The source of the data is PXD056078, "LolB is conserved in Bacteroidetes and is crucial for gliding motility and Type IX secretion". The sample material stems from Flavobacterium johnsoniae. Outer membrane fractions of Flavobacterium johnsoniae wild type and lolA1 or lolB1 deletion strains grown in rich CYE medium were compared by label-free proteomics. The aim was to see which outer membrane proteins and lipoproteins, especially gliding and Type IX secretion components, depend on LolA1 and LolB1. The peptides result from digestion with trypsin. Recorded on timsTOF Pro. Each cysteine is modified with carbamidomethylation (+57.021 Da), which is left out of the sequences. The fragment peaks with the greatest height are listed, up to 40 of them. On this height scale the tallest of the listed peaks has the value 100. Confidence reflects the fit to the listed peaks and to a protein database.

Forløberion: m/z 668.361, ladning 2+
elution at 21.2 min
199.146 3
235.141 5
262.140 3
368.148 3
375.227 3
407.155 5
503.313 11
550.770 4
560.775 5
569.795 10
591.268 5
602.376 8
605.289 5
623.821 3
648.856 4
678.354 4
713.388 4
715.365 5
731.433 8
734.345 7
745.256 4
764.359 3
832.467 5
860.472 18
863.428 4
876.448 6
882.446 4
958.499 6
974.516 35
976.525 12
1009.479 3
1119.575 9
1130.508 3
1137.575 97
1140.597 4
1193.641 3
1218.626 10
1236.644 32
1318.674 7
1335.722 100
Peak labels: y2 = 262.140; y3 = 375.227; y4 = 503.313; y5 = 602.376; y6 = 731.433; y7 = 860.472; y8 = 974.516; y9 = 1137.575; y10 = 1236.644; b2 = 199.146; b5 = 605.289; b6 = 734.345; y9-H2O = 1119.575; y9-NH3++ = 560.775; y10-H2O = 1218.626; parent = 1335.722; internal-YNE = 407.155
Peptide: VVYNEEVKIDK (almost certain)
PTMs: none | Formula: C60H98N14O20 | Calculated monoisotopic mass: 1334.7082 Da | Intensity explained: 77% | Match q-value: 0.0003 | From protein: S9 family peptidase (BKM63_04385, A0A1J7CCD4) | Protein positions: 95-105 | Species: Flavobacterium johnsoniae | Peptide ends: one end was not made by the enzyme | Residues the ladder does not order: D10-K11